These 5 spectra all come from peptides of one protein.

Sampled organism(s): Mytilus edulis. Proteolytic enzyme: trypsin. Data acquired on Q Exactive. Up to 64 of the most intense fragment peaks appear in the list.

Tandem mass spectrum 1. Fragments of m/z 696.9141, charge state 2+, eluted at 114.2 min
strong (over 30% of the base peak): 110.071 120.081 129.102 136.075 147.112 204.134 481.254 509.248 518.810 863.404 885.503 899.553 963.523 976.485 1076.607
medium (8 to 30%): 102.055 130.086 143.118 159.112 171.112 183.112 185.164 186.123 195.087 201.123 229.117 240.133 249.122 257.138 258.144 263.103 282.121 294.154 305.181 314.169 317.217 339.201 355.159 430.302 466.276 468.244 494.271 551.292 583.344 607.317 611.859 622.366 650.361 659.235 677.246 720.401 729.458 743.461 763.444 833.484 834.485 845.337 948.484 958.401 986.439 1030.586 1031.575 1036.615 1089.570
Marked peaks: 147.112 y1 +K | 204.134 y2 +G | 317.217 y3 +I | 430.302 y4 +L | 743.461 y7 +LAE | 899.553 y9 +GV | 1036.615 y10 +H | 518.810 y10(2+) | 611.859 y12(2+) +SV | 171.112 b2 +GI | 258.144 b3 +S | 494.271 b5 +VH | 551.292 b6 +G | 650.361 b7 +V | 763.444 b8 +L | 834.485 b9 +A | 963.523 b10 +E | 1076.607 b11 +L | 129.102 y1-H2O | 130.086 y1-NH3 | 186.123 y2-H2O | 240.133 b3-H2O | 339.201 b4-H2O | 143.118 a2 | 466.276 a5 | 622.366 a7 | 183.112 int. IS-H2O | 195.087 int. HG | 201.123 int. IS | 294.154 int. VHG | 314.169 int. LAE | 102.055 Imm-E | 110.071 Imm-H
Top candidate: GISVHGVLAELIGK
Confidence: 99%

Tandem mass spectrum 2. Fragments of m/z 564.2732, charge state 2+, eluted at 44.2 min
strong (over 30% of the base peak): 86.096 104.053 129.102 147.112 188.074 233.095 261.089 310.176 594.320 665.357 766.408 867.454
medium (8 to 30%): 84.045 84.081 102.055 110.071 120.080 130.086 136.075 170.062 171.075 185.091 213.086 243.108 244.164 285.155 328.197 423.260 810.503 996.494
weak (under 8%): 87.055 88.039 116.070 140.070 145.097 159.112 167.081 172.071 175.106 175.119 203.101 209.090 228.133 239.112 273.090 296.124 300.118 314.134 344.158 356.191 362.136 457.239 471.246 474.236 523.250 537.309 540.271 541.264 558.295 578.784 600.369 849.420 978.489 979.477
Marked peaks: 147.112 y1 +K | 310.176 y2 +Y | 423.260 y3 +L | 537.309 y4 +N | 594.320 y5 +G | 665.357 y6 +A | 766.408 y7 +T | 867.454 y8 +T | 996.494 y9 +E | 261.089 b2 +ME | 362.136 b3 +T | 129.102 y1-H2O | 130.086 y1-NH3 | 978.489 y9-H2O | 979.477 y9-NH3 | 233.095 a2 | 172.071 int. GN | 175.106 int. TT-CO | 185.091 int. TT-H2O | 203.101 int. TT | 228.133 int. NL | 243.108 int. AGN | 285.155 int. GNL | 344.158 int. TAGN | 356.191 int. AGNL | 84.045 Imm-E-H2O | 84.081 Imm-K-NH3 | 86.096 Imm-L/I | 87.055 Imm-N | 102.055 Imm-E | 104.053 Imm-M | 136.075 Imm-Y
Top candidate: METTAGNLYK
Confidence: 99%

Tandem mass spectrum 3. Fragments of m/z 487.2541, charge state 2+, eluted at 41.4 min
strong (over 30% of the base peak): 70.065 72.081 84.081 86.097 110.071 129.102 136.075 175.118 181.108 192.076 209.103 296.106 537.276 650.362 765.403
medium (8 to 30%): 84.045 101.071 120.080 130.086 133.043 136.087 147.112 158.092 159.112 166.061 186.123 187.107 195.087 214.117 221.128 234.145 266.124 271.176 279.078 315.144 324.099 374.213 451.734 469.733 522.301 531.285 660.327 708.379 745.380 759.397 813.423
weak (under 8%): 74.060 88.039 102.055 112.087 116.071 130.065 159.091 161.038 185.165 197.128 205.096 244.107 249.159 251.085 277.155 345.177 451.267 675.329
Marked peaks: 175.118 y1 +R | 451.267 y3 +YI | 522.301 y4 +A | 708.379 y5 +W | 765.403 y6 +G | 451.734 y7(2+) +H | 209.103 b2 +AH | 266.124 b3 +G | 158.092 y1-NH3 | 271.176 y2-NH3 | 181.108 a2 | 315.144 int. GWA | 86.097 Imm-L/I | 110.071 Imm-H | 112.087 Imm-R-NH3 | 136.075 Imm-Y | 159.091 Imm-W
Top candidate: AHGWAYIR
Confidence: 99%

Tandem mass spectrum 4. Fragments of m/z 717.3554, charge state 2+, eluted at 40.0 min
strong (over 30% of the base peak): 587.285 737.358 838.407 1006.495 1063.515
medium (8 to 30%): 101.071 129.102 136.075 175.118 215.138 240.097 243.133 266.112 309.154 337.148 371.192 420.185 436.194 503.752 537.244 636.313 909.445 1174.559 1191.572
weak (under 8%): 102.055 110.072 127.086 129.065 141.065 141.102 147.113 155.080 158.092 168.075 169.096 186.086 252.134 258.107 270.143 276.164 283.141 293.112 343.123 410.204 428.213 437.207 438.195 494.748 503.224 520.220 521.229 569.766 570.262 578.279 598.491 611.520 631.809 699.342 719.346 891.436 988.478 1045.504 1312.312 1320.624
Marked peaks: 175.118 y1 +R | 276.164 y2 +T | 436.194 y3 +C(cam) | 537.244 y4 +T | 636.313 y5 +V | 737.358 y6 +T | 838.407 y7 +T | 909.445 y8 +A | 1006.495 y9 +P | 503.752 y9(2+) | 1063.515 y10 +G | 1191.572 y11 +Q | 1320.624 y12 +E | 243.133 b2 +LE | 371.192 b3 +Q | 428.213 b4 +G | 158.092 y1-NH3 | 520.220 y4-NH3 | 719.346 y6-H2O | 891.436 y8-H2O | 988.478 y9-H2O | 494.748 y9-H2O(2+) | 1045.504 y10-H2O | 1174.559 y11-NH3 | 587.285 y11-H2O(2+) | 410.204 b4-H2O | 215.138 a2 | 127.086 int. GP-CO | 141.102 int. PA-CO | 155.080 int. GP | 169.096 int. PA | 186.086 int. QG | 240.097 int. EQ-H2O | 252.134 int. PAT-H2O | 258.107 int. EQ | 270.143 int. PAT | 283.141 int. QGP | 101.071 Imm-Q | 102.055 Imm-E
Top candidate: LEQGPATTVTC(cam)TR
Confidence: 99%

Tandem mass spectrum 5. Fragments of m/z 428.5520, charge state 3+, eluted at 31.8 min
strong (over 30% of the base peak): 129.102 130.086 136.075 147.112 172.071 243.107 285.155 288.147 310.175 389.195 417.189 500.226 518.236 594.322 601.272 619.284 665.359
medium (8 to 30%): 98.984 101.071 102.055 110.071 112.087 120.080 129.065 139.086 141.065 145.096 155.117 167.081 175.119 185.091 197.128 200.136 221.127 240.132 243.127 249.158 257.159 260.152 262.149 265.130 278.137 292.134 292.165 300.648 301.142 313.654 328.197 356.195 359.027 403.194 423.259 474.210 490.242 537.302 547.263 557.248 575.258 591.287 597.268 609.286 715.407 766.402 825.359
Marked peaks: 147.112 y1 +K | 310.175 y2 +Y | 423.259 y3 +L | 537.302 y4 +N | 594.322 y5 +G | 665.359 y6 +A | 766.402 y7 +T | 288.147 b2 +RM | 417.189 b3 +E | 518.236 b4 +T | 619.284 b5 +T | 129.102 y1-H2O | 130.086 y1-NH3 | 292.165 y2-H2O | 490.242 y9-NH3(2+) | 500.226 b4-H2O | 601.272 b5-H2O | 301.142 b5-H2O(2+) | 260.152 a2 | 389.195 a3 | 591.287 a5 | 101.071 int. AG-CO | 129.065 int. AG | 172.071 int. GN | 243.107 int. AGN | 285.155 int. GNL | 102.055 Imm-E | 112.087 Imm-R-NH3 | 136.075 Imm-Y
Top candidate: RMETTAGNLYK
Confidence: 99%

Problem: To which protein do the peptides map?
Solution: Pyruvate dehydrogenase E1 component subunit alpha (MEDL_43508, A0A8S3THU1).

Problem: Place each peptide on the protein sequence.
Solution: LEQGPATTVTCTR (41-53), RMETTAGNLYK (68-78), METTAGNLYK (69-78), AHGWAYIR (115-122), GISVHGVLAELIGK (123-136).

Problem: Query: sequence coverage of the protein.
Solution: 12% (46 of 384 residues).